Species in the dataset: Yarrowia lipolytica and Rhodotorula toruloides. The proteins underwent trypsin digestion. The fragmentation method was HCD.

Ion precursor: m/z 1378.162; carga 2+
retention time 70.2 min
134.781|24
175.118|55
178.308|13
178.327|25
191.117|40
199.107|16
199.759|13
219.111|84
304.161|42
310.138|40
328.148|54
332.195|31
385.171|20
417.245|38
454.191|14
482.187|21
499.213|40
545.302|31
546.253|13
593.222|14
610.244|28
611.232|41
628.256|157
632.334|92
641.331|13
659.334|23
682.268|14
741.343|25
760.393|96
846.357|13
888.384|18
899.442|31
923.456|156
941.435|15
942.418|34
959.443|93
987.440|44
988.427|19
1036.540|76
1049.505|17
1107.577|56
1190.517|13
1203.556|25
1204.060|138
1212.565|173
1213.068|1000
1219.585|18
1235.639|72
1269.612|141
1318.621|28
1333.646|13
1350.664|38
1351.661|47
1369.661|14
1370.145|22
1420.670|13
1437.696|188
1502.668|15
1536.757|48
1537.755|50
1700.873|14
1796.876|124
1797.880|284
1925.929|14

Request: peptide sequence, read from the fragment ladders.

At charge 2+, a precursor m/z of 1378.162 gives a neutral mass of 2754.309 Da.

y ladder (C-terminus first), start = water + proton (19.018):
y1 175.118: +156.100 = R
y2 304.161: +129.043 = E
y3 417.245: +113.084 = L/I
y4 545.302: +128.057 = Q
y5 632.334: +87.032 = S
y6 760.393: +128.059 = Q
y7 923.456: +163.063 = Y
y8 1036.540: +113.084 = L/I
y9 1107.577: +71.037 = A
y10 1235.639: +128.062 = Q
y11 1350.664: +115.025 = D
y12 1437.696: +87.032 = S
y13 1536.757: +99.061 = V
y15 1796.876: +260.119 = possibly L/I + M(+15.99), or P + Y (order not shown)
y16 1925.929: +129.053 = E
Subtract the last y ion from the whole peptide (MH+): 829.39 = a gap (residues unknown)

We read the b series from the N-terminus, starting from a proton (1.007):
b2 219.111: +218.104 = possibly A + F (order not shown)
b3 332.195: +113.084 = L/I
b? 659.334: +327.139 = possibly C(+125.05) + V (order not shown)
b? 959.443: +300.109 = possibly H + Y, or N + W (order not shown)
b? 1318.621: +359.178 = a gap (residues unknown)

b 659.334 plus y 1925.929 differs from the neutral mass plus two protons by 171.06 = possibly G + N (order not shown)

These steps get as far as [gap 218.104]L[gap 327.139][gap 171.06]E[gap 260.119]VSDQALYQSQLER, leaving the gaps open. Mass does not tell L from I, so L stands for either.

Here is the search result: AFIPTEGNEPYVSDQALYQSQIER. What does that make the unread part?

218.104 Da is AF, whose residues add up to 218.106.
327.139 Da is PTE, whose residues add up to 327.143.
171.06 Da is GN, whose residues add up to 171.064.
260.119 Da is PY, whose residues add up to 260.116.
The peptide's calculated mass is 2754.314 Da.

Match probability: 99%
Peak identities: y1 175.118, a2 191.117, internal-PT 199.107, b2 219.111, y2 304.161, internal-PTE-H2O 310.138, internal-PTE 328.148, b3 332.195, internal-PTEG 385.171, y3 417.245, internal-PTEGN 499.213, y4 545.302, internal-PTEGNE 628.256, y5 632.334, b6-H2O 641.331, b6 659.334, y6 760.393, y7 923.456, b9-H2O 941.435, b9-NH3 942.418, b9 959.443, y8 1036.540, y9 1107.577, y21-H2O^2+ 1203.556, y21-NH3^2+ 1204.060, y21^2+ 1212.565, y10 1235.639, b12 1318.621, y11-NH3 1333.646, y11 1350.664, y11 M+1 1351.661, precursor-NH3^2+ 1369.661, y12-NH3 1420.670, y12 1437.696, b14-H2O 1502.668, y13 1536.757, y13 M+1 1537.755, y15 1796.876, y16 1925.929